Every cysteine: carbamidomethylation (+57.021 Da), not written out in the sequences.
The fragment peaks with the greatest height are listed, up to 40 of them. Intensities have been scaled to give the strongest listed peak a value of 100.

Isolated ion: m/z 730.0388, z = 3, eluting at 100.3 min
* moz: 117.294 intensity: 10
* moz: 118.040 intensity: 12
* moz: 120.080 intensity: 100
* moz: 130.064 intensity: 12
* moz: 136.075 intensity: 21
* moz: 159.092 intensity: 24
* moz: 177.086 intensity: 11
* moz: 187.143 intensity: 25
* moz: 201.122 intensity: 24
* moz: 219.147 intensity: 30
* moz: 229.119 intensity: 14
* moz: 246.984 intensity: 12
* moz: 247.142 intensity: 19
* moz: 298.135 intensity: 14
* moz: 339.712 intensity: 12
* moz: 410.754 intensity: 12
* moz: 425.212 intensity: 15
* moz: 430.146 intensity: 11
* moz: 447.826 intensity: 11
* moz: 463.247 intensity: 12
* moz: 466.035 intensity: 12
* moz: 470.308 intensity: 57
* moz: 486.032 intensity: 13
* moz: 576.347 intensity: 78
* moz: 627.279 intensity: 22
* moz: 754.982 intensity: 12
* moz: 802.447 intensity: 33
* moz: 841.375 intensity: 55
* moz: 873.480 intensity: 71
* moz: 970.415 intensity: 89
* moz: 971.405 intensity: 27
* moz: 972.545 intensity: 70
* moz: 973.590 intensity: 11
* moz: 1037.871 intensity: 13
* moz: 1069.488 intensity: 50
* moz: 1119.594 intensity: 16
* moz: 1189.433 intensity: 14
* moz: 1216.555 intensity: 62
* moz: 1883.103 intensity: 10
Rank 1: [Acetyl]-LHLGIPEAVFVEDVDSFMK
ID confidence: 0.90
Mods: acetylation on the N-terminus; Formula: C101H154N22O30S; Precursor error: +1.1 ppm; Source protein: Prefoldin subunit 3 (VBP1, P61758); Organism: Homo sapiens; Stretches of unproven order: L1-I5, P6-E7, D13-V14, D15-K19
Annotation:
* moz: 117.294 intensity: 10 id: ?
* moz: 118.040 intensity: 12 id: ?
* moz: 120.080 intensity: 100 id: Imm-F
* moz: 130.064 intensity: 12 id: ?
* moz: 136.075 intensity: 21 id: ?
* moz: 159.092 intensity: 24 id: ?
* moz: 177.086 intensity: 11 id: ?
* moz: 187.143 intensity: 25 id: ?
* moz: 201.122 intensity: 24 id: int. VE-28
* moz: 219.147 intensity: 30 id: int. VF-28
* moz: 229.119 intensity: 14 id: int. VE
* moz: 246.984 intensity: 12 id: ?
* moz: 247.142 intensity: 19 id: int. VF
* moz: 298.135 intensity: 14 id: ?
* moz: 339.712 intensity: 12 id: ?
* moz: 410.754 intensity: 12 id: ?
* moz: 425.212 intensity: 15 id: ?
* moz: 430.146 intensity: 11 id: ?
* moz: 447.826 intensity: 11 id: ?
* moz: 463.247 intensity: 12 id: ?
* moz: 466.035 intensity: 12 id: ?
* moz: 470.308 intensity: 57 id: ?
* moz: 486.032 intensity: 13 id: ?
* moz: 576.347 intensity: 78 id: b5
* moz: 627.279 intensity: 22 id: y5
* moz: 754.982 intensity: 12 id: ?
* moz: 802.447 intensity: 33 id: b7
* moz: 841.375 intensity: 55 id: y7
* moz: 873.480 intensity: 71 id: b8
* moz: 970.415 intensity: 89 id: y8
* moz: 971.405 intensity: 27 id: ?
* moz: 972.545 intensity: 70 id: b9
* moz: 973.590 intensity: 11 id: ?
* moz: 1037.871 intensity: 13 id: ?
* moz: 1069.488 intensity: 50 id: y9
* moz: 1119.594 intensity: 16 id: ?
* moz: 1189.433 intensity: 14 id: ?
* moz: 1216.555 intensity: 62 id: y10
* moz: 1883.103 intensity: 10 id: ?

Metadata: The sample is from Homo sapiens. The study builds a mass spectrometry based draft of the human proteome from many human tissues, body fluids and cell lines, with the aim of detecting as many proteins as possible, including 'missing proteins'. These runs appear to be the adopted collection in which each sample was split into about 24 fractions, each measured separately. The digesting enzyme was trypsin. Fragmentation was carried out by HCD.